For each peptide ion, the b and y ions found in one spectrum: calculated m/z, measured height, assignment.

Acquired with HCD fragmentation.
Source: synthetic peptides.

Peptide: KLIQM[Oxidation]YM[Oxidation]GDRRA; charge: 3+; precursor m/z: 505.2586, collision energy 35
201.632;53[y3 2+] 242.186;17[b2] 246.156;4[y2] 287.656;3[y5 2+] 315.686;2[b5 2+] 355.270;9[b3] 402.257;43[y3] 442.706;6[y7 2+] 483.329;2[b4] 574.306;3[y5]
580.253;36[y9 2+] 636.795;100[y10 2+] 693.337;70[y11 2+] 793.428;2[b6] 1112.511;3[b9]

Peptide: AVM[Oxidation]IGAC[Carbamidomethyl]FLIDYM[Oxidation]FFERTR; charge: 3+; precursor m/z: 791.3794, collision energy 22
171.113;15[b2] 318.148;59[b3] 431.232;12[b4] 488.254;5[b5] 583.277;5[y8 2+] 827.408;4[y12 2+] 907.424;14[y13 2+] 942.942;17[y14 2+] 971.453;100[y15 2+] 1027.995;51[y16 2+]
1101.513;32[y17 2+] 1165.546;3[y8]

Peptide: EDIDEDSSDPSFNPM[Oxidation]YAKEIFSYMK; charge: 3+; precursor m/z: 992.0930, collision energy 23
147.113;12[y1] 245.077;69[b2] 358.161;24[b3] 473.188;15[b4] 602.230;12[b5] 717.257;12[b6] 984.965;100[y16 2+] 1006.348;13[b9] 1042.479;26[y17 2+] 1085.995;15[y18 2+]
1129.511;25[y19 2+] 1187.024;30[y20 2+] 1251.546;16[y21 2+] 1309.059;12[y22 2+]

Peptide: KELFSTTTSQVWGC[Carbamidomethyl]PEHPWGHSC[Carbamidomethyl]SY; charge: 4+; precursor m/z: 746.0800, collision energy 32
269.113;10[y2] 429.144;9[y3] 498.256;9[b9 2+] 518.297;23[b4] 605.329;9[b5] 653.235;27[y5] 678.775;24[y11 2+] 706.377;12[b6] 710.256;9[y6] 758.790;12[y12 2+]
787.301;89[y13 2+] 807.425;22[b7] 880.341;100[y14 2+] 896.336;10[y7] 908.472;27[b8] 993.388;80[y8] 995.504;23[b9] 1123.563;43[b10] 1222.631;23[b11] 1356.543;35[y11]

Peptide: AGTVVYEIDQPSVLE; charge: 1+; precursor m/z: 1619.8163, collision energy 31
329.182;72[b4] 428.250;75[b5] 544.298;100[y5] 591.314;43[b6] 672.356;16[y6] 720.356;77[b7] 833.440;53[b8] 948.467;45[b9] 1076.526;30[b10]